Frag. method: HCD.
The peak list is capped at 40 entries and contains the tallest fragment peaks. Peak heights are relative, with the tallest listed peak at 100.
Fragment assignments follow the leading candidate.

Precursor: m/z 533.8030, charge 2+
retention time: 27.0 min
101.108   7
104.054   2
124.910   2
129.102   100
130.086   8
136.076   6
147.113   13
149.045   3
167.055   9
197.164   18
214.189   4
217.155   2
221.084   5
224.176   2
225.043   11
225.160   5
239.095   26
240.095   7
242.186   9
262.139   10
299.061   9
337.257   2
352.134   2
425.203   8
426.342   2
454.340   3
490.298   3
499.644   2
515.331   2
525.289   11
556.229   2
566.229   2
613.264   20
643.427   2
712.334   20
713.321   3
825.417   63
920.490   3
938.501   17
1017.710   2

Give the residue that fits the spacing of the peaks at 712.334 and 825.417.
A gap of 113.083 fits leucine or isoleucine (L/I), residue mass 113.084.

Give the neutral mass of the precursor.
Take the m/z, subtract 1.00728, multiply what remains by 2, and you get 1065.591 Da.

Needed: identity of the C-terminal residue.
Residue: lysine (K).

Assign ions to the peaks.
  147.113 y1 +K
  262.139 y2 +D
  425.203 y3 +Y
  613.264 y5 +GM
  712.334 y6 +V
  825.417 y7 +L
  938.501 y8 +I
  242.186 b2 +KI
  454.340 b4 +LV
  920.490 b8
  129.102 y1-H2O
  130.086 y1-NH3
  224.176 b2-H2O
  225.160 b2-NH3
  337.257 b3-H2O
  101.108 a1
  214.189 a2
  426.342 a4
  525.289 parent-NH3^2
  352.134 int GMY
  104.054 M immonium
  136.076 Y immonium

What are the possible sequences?
KILVGMYDK, probability 99%

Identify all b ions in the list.
b2, b4 and b8.

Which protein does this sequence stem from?
Breast cancer anti-estrogen resistance protein 1 (BCAR1, P56945), residues 61 to 69.